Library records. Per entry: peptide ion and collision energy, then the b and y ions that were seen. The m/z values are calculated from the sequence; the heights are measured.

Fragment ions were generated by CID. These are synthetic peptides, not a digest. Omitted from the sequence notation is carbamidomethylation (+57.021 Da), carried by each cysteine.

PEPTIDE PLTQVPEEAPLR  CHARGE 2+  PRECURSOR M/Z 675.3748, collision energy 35
211.144  4% (b(2)); 312.192  4% (b(3)); 385.256  4% (y(3)); 440.250  11% (b(4)); 456.293  7% (y(4));
539.319  38% (b(5)); 570.306  5% (y(10)^2); 585.336  4% (y(5)); 626.848  1% (y(11)^2); 636.372  3% (b(6));
714.378  2% (y(6)); 765.414  1% (b(7)); 811.431  100% (y(7)); 894.457  4% (b(8)); 910.499  18% (y(8));
965.494  3% (b(9)); 1038.558  9% (y(9)); 1139.605  14% (y(10)); 1175.631  1% (b(11))

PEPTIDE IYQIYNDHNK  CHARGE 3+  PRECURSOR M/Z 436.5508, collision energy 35
261.156  1% (y(2)); 277.155  13% (b(2)); 314.146  2% (y(5)^2); 395.678  5% (y(6)^2); 398.215  2% (y(3));
405.213  5% (b(3)); 452.220  11% (y(7)^2); 516.249  100% (y(8)^2); 518.297  2% (b(4)); 581.270  2% (b(9)^2);
597.781  36% (y(9)^2); 627.284  4% (y(5)); 790.348  3% (y(6)); 903.432  1% (y(7))

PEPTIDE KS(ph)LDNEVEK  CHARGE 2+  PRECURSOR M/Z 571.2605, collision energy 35
276.155  19% (y(2)); 296.101  14% (b(2)); 319.631  1% (b(5)^2); 375.224  37% (y(3)); 409.185  2% (b(3));
423.714  3% (y(7)^2); 498.208  5% (b(8)^2); 504.266  24% (y(4)); 507.213  1% (y(8)^2); 524.212  39% (b(4));
618.309  100% (y(5)); 638.255  5% (b(5)); 733.336  31% (y(6)); 767.297  14% (b(6)); 846.420  85% (y(7));
866.366  26% (b(7)); 995.408  33% (b(8)); 1013.419  63% (y(8))

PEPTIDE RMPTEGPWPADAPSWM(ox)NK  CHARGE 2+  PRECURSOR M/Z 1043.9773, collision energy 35
408.191  2% (y(3)); 486.249  2% (b(4)); 518.232  1% (y(9)^2); 594.270  4% (y(4)); 615.292  18% (b(5));
672.313  3% (b(6)); 681.302  2% (y(5)); 769.366  2% (b(7)); 778.355  15% (y(6)); 840.385  3% (b(15)^2);
849.392  60% (y(7)); 900.406  2% (y(16)^2); 913.903  4% (b(16)^2); 955.445  31% (b(8)); 964.419  4% (y(8));
965.927  2% (y(17)^2); 970.925  3% (b(17)^2); 1035.456  33% (y(9)); 1052.498  2% (b(9)); 1123.535  7% (b(10));
1132.509  14% (y(10)); 1238.562  100% (b(11)); 1309.599  28% (b(12)); 1406.652  1% (b(13)); 1415.641  2% (y(12));
1472.663  14% (y(13)); 1493.684  3% (b(14)); 1679.763  8% (b(15)); 1799.806  2% (y(16)); 1826.799  2% (b(16))

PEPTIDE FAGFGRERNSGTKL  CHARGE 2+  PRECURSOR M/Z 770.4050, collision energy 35
276.134  1% (b(3)); 505.298  2% (y(5)); 518.260  2% (b(9)^2); 559.307  1% (y(10)^2); 561.776  1% (b(10)^2);
590.286  1% (b(11)^2); 619.341  5% (y(6)); 632.841  2% (y(11)^2); 636.325  4% (b(6)); 640.810  3% (b(12)^2);
661.352  3% (y(12)^2); 696.871  14% (y(13)^2); 704.858  100% (b(13)^2); 765.368  1% (b(7)); 775.442  5% (y(7));
904.485  4% (y(8)); 921.469  3% (b(8)); 1035.512  1% (b(9)); 1264.676  2% (y(11))

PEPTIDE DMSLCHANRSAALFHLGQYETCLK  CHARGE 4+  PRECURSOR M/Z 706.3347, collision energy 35
247.075  4% (b(2)); 334.107  3% (b(3)); 420.228  2% (y(3)); 471.223  2% (y(7)^2); 521.275  6% (y(4));
527.269  3% (y(13)^3); 543.234  4% (b(9)^2); 550.948  1% (y(14)^3); 556.276  9% (y(9)^2); 571.265  12% (b(15)^3);
586.750  2% (b(10)^2); 607.221  3% (b(5)); 608.959  13% (b(16)^3); 622.269  10% (b(11)^2); 624.806  8% (y(10)^2);
627.966  16% (b(17)^3); 631.993  5% (y(16)^3); 650.318  8% (y(5)); 657.788  8% (b(12)^2); 670.653  21% (b(18)^3);
693.686  14% (y(18)^3); 698.340  2% (y(11)^2); 714.330  19% (b(13)^2); 725.007  5% (b(19)^3); 739.372  30% (y(19)^3);
744.280  4% (b(6)); 754.882  2% (y(12)^2); 768.021  12% (b(20)^3); 787.864  35% (b(14)^2); 790.401  14% (y(13)^2);
801.704  3% (b(21)^3); 813.381  16% (y(6)); 815.317  6% (b(7)); 825.919  6% (y(14)^2); 830.411  11% (y(21)^3);
855.047  13% (b(22)^3); 856.393  26% (b(15)^2); 859.421  100% (y(22)^3); 869.435  6% (y(15)^2); 892.742  1% (b(23)^3);
903.102  2% (y(23)^3); 912.935  2% (b(16)^2); 929.360  2% (b(8)); 941.440  16% (y(7)); 998.461  40% (y(8));
1004.507  4% (y(17)^2); 1005.475  14% (b(18)^2); 1111.545  13% (y(9)); 1151.528  1% (b(20)^2); 1248.604  2% (y(10));
1574.720  1% (b(14))

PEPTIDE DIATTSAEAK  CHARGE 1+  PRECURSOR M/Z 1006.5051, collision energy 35
300.155  4% (b(3)); 347.193  8% (y(3)); 401.203  8% (b(4)); 418.230  15% (y(4)); 502.251  1% (b(5));
505.262  37% (y(5)); 589.283  7% (b(6)); 606.309  73% (y(6)); 660.320  12% (b(7)); 707.357  56% (y(7));
778.394  55% (y(8)); 789.362  43% (b(8)); 860.400  29% (b(9)); 891.478  100% (y(9))

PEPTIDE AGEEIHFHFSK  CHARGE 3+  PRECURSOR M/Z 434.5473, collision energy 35
129.066  3% (b(2)); 258.108  2% (b(3)); 333.174  2% (y(5)^2); 381.213  2% (y(3)); 387.151  2% (b(4));
401.703  7% (y(6)^2); 458.245  15% (y(7)^2); 461.214  2% (b(8)^2); 518.272  1% (y(4)); 522.767  21% (y(8)^2);
578.265  25% (b(10)^2); 587.288  71% (y(9)^2); 615.799  100% (y(10)^2); 665.341  2% (y(5))

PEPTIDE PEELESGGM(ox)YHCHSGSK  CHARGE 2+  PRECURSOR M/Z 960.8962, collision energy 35
291.166  5% (y(3)); 356.145  29% (b(3)); 378.198  29% (y(4)); 469.229  25% (b(4)); 515.257  25% (y(5));
598.272  40% (b(5)); 662.264  7% (y(12)^2); 675.288  64% (y(6)); 685.304  11% (b(6)); 703.771  2% (b(12)^2);
726.785  4% (y(13)^2); 742.325  13% (b(7)); 783.327  47% (y(14)^2); 799.347  11% (b(8)); 812.347  65% (y(7));
815.817  53% (b(14)^2); 844.327  18% (b(15)^2); 847.849  85% (y(15)^2); 887.843  69% (b(16)^2); 912.370  27% (y(16)^2);
946.382  15% (b(9)); 975.410  29% (y(8)); 1109.446  20% (b(10)); 1122.446  5% (y(9)); 1179.467  31% (y(10));
1236.488  47% (y(11)); 1246.505  49% (b(11)); 1323.521  100% (y(12)); 1406.535  31% (b(12)); 1452.563  27% (y(13));
1543.594  20% (b(13)); 1565.647  13% (y(14)); 1630.626  9% (b(14))